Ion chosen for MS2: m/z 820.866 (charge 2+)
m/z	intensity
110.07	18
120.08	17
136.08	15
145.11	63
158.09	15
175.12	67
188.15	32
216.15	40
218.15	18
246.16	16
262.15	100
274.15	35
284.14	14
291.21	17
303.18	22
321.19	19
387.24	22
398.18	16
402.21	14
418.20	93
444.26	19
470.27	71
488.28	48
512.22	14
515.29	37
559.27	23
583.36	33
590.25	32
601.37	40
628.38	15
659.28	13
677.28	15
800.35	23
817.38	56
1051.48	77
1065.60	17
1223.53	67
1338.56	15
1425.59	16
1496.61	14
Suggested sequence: (itraq4)-ASN(deam)GDSFPWNNMR - 99%
PTMs: an iTRAQ 4-plex tag on the N-terminus and deamidation on N3 | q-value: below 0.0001 | Order not shown by the fragments: G4-D5, P8-M12
Marked peaks: b3 at 418.20, y8 at 1051.48, y1 at 175.12, y10 at 1223.53, tag ion at 145.11, y6 at 817.38, b1 at 216.15, b5 at 590.25, a1 at 188.15, y6-NH3 at 800.35, b2 at 303.18, Imm-F at 120.08, y12 at 1425.59, internal PWN at 398.18, y1-NH3 at 158.09, b6 at 677.28, y11 at 1338.56, internal PW at 284.14, internal PWNN at 512.22, b6-H2O at 659.28

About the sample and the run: The sample is from Mus musculus. Recorded for this sample: material: sperm; itraq mix: Cmtm4 knockout and wild type. For digestion, trypsin was used. These spectra were measured on Q Exactive.